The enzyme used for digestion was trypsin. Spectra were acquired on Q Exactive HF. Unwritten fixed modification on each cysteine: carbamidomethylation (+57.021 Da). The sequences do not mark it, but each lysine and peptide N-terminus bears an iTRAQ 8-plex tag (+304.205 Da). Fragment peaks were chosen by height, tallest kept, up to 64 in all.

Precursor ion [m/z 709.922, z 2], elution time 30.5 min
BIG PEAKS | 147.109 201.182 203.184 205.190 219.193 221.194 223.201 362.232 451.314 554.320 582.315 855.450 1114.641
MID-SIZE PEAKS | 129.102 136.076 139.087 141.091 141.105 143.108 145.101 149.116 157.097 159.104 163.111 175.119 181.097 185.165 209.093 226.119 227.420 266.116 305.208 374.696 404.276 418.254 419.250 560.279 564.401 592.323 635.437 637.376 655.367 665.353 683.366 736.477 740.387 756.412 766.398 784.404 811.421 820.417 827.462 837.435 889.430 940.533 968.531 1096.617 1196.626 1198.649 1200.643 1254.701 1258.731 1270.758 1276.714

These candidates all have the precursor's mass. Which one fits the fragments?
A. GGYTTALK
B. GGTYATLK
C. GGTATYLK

Answer: A, GGYTTALK.

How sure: confident
What each peak is:
451.314 y(1)
564.401 y(2)
635.437 y(3)
736.477 y(4)
362.232 b(1)
419.250 b(2)
582.315 b(3)
683.366 b(4)
784.404 b(5)
855.450 b(6)
968.531 b(7)
665.353 b(4)-H2O
766.398 b(5)-H2O
837.435 b(6)-H2O
554.320 a(3)
655.367 a(4)
756.412 a(5)
940.533 a(7)
136.076 imm. Y